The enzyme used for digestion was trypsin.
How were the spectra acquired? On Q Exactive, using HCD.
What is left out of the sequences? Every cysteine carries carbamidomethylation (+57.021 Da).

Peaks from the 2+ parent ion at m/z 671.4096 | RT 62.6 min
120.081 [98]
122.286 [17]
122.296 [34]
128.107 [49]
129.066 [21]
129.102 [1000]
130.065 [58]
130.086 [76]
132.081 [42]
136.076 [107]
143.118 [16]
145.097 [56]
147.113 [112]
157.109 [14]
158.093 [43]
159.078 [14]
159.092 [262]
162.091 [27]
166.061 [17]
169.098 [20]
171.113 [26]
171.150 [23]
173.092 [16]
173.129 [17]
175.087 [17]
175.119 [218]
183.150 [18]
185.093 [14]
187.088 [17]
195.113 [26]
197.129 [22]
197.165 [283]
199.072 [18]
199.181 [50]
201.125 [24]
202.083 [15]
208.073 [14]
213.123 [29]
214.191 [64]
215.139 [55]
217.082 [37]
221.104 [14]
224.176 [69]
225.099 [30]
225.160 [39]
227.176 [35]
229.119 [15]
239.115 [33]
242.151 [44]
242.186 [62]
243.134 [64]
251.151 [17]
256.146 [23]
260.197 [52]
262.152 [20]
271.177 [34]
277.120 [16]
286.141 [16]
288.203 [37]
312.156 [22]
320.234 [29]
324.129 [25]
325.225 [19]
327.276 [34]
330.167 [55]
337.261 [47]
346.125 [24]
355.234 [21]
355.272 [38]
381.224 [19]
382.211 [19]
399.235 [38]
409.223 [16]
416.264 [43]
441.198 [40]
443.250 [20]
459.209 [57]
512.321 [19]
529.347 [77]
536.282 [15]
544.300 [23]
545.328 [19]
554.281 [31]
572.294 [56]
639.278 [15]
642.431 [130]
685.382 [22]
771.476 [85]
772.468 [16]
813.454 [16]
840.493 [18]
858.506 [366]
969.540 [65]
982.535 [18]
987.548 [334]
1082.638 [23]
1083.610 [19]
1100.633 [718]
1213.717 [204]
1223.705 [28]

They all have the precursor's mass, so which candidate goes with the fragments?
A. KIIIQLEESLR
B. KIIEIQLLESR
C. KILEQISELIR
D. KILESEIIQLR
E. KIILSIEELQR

The answer is D. Counting the matched b and y ions gives 7 for A, 8 for B, 8 for C, 12 for D and 7 for E.

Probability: 0.99
Labelled peaks:
- y1-H2O, 157.109
- y1-NH3, 158.093
- y1, 175.119
- internal-ES-H2O, 199.072
- internal-IL-CO, 199.181
- a2, 214.191
- internal-LE-CO, 215.139
- internal-ES, 217.082
- b2-H2O, 224.176
- b2-NH3, 225.160
- internal-IL, 227.176
- internal-IQ, 242.151
- b2, 242.186
- internal-LE, 243.134
- y2-NH3, 271.177
- y2, 288.203
- internal-LES-H2O, 312.156
- a3, 327.276
- internal-LES, 330.167
- b3-H2O, 337.261
- internal-ESE, 346.125
- internal-IIQ, 355.234
- b3, 355.272
- y3-NH3, 399.235
- y3, 416.264
- internal-ILES, 443.250
- internal-LESE, 459.209
- y4-NH3, 512.321
- y4, 529.347
- y5, 642.431
- y6, 771.476
- y7-H2O, 840.493
- y7, 858.506
- y8-H2O, 969.540
- y8, 987.548
- y9-NH3, 1083.610
- y9, 1100.633
- y10, 1213.717